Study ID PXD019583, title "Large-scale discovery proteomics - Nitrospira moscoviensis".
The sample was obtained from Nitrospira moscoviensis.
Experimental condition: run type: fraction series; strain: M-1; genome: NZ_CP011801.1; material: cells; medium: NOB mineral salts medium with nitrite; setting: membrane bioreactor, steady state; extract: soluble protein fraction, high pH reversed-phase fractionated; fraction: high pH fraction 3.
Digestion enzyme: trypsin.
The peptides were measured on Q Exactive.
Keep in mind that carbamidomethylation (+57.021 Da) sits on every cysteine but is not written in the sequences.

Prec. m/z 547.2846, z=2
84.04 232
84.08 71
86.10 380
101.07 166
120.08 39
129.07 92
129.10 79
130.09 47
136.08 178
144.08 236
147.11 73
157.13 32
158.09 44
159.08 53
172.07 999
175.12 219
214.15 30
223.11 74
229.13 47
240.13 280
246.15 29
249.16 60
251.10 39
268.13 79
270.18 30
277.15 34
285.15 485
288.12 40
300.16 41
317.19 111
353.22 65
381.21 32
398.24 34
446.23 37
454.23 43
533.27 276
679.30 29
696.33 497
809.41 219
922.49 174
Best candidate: [Carbamyl]-QLLYSEAAR
Estimated probability: 85%
Alternative assignments: something else, probability 15%
Calculated monoisotopic mass: 1092.5564 Da
From protein: Chaperonin GroEL (groEL, A0A0K2G9S5)
Taxon: Nitrospira moscoviensis
Precursor neutral mass: 1092.555 Da
Stretches of unproven order: none
Interpreted peaks: 84.04 E-H2O immonium, 86.10 L/I immonium, 101.07 Q immonium, 136.08 Y immonium, 144.08 a1, 158.09 y1-NH3, 172.07 b1, 175.12 y1, 223.11 YS-CO internal, 229.13 y2-NH3, 246.15 y2, 249.16 LY-CO internal, 251.10 YS internal, 268.13 b2-NH3, 277.15 LY internal, 285.15 b2, 288.12 SEA internal, 300.16 y3-NH3, 317.19 y3, 381.21 b3-NH3, 398.24 b3, 446.23 y4, 533.27 y5, 679.30 y6-NH3, 696.33 y6, 809.41 y7, 922.49 y8